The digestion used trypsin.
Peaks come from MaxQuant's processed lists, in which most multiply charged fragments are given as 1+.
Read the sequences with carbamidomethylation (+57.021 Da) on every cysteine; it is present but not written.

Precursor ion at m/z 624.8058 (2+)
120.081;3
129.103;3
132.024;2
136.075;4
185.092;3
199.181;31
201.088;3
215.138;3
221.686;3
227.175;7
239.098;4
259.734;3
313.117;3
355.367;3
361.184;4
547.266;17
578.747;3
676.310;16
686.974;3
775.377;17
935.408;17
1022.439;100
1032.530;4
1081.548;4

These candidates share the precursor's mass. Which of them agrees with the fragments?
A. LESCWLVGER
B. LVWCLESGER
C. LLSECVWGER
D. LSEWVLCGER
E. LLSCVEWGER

Candidate E.

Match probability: 0.99
Annotated peaks:
199.181: a2
227.175: b2
361.184: y3
547.266: y4
676.310: y5
775.377: y6
935.408: y7
1022.439: y8